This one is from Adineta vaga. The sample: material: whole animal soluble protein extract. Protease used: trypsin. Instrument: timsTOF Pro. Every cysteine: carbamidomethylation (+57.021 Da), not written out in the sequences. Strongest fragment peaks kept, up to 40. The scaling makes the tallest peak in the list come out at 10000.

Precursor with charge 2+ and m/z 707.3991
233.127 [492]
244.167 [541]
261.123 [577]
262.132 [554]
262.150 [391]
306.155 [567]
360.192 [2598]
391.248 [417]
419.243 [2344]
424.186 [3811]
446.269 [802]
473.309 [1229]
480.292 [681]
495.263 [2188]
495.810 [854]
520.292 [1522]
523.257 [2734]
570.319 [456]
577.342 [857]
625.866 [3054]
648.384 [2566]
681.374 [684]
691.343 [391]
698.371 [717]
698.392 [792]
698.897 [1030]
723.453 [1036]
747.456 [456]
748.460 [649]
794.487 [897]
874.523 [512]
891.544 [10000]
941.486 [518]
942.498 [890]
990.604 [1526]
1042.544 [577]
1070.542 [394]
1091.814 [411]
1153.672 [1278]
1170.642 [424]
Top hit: YPYVPAHITKPK, confident
Modifications: none; Elemental formula: C69H104N16O16; Theoretical neutral mass: 1412.7816 Da; Error: +1.4 ppm; Intensity explained: 89%; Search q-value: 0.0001; Precursor neutral mass: 1412.784 Da
What each peak is: 233.127 = a2, 244.167 = y2, 261.123 = b2, 306.155 = internal PAH, 360.192 = internal PYV, 419.243 = internal PAHI, 424.186 = b3, 446.269 = y8^2, 473.309 = y4, 480.292 = internal HITK, 495.263 = a4, 495.810 = y9^2, 520.292 = internal PAHIT, 523.257 = b4, 577.342 = y10^2, 625.866 = y11^2, 648.384 = internal PAHITK, 691.343 = b6, 698.392 = precursor-H2O^2, 698.897 = precursor-NH3^2, 723.453 = y6, 794.487 = y7, 874.523 = y8-NH3, 891.544 = y8, 941.486 = b8, 990.604 = y9, 1042.544 = b9, 1153.672 = y10, 1170.642 = b10